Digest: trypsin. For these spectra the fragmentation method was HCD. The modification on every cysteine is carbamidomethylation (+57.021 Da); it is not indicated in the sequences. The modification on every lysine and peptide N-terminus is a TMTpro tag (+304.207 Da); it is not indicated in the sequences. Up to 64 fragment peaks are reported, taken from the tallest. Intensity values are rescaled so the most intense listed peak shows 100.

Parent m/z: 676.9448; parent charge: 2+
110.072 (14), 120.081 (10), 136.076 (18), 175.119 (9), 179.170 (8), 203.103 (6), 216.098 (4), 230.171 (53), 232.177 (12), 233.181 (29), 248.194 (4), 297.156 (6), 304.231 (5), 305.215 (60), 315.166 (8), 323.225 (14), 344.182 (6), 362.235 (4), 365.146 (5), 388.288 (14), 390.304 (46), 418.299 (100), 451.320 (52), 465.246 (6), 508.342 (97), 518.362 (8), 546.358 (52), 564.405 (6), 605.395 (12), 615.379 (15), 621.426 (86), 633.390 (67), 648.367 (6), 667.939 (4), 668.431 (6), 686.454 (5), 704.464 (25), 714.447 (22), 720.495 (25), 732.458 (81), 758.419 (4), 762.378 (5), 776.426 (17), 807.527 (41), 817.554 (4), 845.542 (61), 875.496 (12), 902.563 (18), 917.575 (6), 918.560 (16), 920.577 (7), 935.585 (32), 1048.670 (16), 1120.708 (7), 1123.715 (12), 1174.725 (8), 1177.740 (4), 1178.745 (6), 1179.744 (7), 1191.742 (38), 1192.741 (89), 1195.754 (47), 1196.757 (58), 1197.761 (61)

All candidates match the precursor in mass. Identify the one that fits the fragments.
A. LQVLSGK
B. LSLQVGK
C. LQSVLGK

LQSVLGK, choice C. b and y ions matched in the spectrum: 8 for A, 6 for B and 12 for C.

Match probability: 99%
Fragment ions: 216.10 = internal QS, 297.16 = internal QSV-H2O, 305.22 = intact tag, 315.17 = internal QSV, 390.30 = a1, 418.30 = b1, 451.32 = y1, 508.34 = y2, 518.36 = a2, 546.36 = b2, 605.40 = a3, 615.38 = b3-H2O, 621.43 = y3, 633.39 = b3, 667.94 = p-H2O^2, 668.43 = p-NH3^2, 704.46 = a4, 714.45 = b4-H2O, 720.50 = y4, 732.46 = b4, 807.53 = y5, 845.54 = b5, 902.56 = b6, 917.58 = y6-H2O, 918.56 = y6-NH3, 935.59 = y6